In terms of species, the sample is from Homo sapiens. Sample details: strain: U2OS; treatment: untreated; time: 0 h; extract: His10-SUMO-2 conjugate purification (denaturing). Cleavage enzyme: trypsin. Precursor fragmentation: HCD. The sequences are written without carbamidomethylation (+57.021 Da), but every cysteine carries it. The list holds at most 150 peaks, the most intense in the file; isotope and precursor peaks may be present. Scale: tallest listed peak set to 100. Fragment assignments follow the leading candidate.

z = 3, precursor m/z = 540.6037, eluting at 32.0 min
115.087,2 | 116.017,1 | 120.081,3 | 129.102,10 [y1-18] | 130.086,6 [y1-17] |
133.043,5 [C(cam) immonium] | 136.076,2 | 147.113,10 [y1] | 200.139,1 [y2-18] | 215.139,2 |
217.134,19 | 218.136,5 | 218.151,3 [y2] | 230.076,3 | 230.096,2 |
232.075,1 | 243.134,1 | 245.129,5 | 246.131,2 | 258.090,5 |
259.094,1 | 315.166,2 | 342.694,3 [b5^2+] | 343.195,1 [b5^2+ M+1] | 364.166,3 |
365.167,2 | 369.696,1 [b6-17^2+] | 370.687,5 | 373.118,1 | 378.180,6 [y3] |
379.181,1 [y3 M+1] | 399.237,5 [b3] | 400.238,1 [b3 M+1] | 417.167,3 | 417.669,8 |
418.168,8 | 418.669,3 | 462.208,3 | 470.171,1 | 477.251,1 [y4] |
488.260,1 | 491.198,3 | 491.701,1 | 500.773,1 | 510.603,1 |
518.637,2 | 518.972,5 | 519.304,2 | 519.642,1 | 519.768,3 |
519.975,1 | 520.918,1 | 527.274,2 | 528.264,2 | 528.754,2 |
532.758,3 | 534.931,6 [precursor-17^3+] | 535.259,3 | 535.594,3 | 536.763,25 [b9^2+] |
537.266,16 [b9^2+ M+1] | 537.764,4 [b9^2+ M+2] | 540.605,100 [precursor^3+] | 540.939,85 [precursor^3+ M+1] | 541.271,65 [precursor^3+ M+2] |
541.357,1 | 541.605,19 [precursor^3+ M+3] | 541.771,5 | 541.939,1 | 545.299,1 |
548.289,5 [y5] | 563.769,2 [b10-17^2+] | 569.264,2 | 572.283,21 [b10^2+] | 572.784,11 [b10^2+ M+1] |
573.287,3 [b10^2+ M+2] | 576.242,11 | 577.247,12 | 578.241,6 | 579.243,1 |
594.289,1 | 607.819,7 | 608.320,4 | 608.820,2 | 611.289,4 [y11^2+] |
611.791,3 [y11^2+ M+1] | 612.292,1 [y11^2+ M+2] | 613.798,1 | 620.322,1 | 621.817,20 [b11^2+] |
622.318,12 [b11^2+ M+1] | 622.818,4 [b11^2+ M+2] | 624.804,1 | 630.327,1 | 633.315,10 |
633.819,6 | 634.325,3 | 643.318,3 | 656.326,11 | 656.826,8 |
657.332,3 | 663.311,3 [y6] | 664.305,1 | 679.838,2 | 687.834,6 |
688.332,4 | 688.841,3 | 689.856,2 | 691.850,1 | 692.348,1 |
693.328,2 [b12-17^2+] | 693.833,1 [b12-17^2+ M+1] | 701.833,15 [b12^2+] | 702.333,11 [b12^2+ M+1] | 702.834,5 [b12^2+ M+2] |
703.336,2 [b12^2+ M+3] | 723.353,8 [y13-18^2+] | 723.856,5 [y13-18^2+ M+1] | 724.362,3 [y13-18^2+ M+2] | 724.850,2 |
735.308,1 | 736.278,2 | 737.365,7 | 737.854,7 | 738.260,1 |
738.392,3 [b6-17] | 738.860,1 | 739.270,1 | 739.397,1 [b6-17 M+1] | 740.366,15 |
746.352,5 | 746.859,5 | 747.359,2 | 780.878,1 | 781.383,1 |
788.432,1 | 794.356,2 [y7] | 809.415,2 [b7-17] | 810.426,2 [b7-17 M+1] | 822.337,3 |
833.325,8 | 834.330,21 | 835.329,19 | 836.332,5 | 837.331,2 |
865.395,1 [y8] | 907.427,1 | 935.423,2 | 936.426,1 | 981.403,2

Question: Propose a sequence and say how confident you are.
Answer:
* RLEERAAMDAVCAK, high
Apparently also in the isolation window: PFPCPDCGK, charge 2, m/z 539.23; its peaks: 245.129 is b2, 364.166 is y3, 576.242 is y5, 736.278 is y6, 833.325 is y7